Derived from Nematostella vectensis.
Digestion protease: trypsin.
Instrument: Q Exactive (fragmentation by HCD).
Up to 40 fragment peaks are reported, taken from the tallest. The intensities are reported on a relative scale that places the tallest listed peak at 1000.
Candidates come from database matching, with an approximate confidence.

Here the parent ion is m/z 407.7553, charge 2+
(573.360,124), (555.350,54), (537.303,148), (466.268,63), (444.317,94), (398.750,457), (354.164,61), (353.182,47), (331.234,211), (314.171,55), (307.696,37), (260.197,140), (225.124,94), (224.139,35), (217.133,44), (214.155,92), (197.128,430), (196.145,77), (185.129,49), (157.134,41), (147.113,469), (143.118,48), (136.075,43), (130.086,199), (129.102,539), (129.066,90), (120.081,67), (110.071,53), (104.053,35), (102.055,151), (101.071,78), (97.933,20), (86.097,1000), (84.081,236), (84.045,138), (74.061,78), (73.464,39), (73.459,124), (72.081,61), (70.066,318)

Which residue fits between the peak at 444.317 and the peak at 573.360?
Observed difference: 129.043. Matching residue: glutamate (E). Residue mass: 129.043.

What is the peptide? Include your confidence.
1. QIEIALK (90%)
2. QLELAIK (10%)

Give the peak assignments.
m/z 84.045: imm(E-H2O)
m/z 84.081: imm(K-NH3)
m/z 86.097: imm(L/I)
m/z 101.071: a1
m/z 102.055: imm(E)
m/z 129.102: y1-H2O
m/z 130.086: y1-NH3
m/z 147.113: y1
m/z 157.134: IA-CO internal
m/z 185.129: IA internal
m/z 214.155: a2
m/z 224.139: b2-H2O
m/z 225.124: b2-NH3
m/z 260.197: y2
m/z 314.171: EIA internal
m/z 331.234: y3
m/z 353.182: b3-H2O
m/z 354.164: b3-NH3
m/z 398.750: prec-H2O²⁺
m/z 444.317: y4
m/z 466.268: b4-H2O
m/z 537.303: b5-H2O
m/z 555.350: y5-H2O
m/z 573.360: y5

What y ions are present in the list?
y1, y2, y3, y4 and y5.

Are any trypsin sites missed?
The peptide contains none.

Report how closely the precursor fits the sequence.
The expected m/z is 407.7553, making the error +0.1 ppm.

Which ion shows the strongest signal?
m/z: 86.097 | Ion: imm(L/I) | Description: the immonium ion of leucine or isoleucine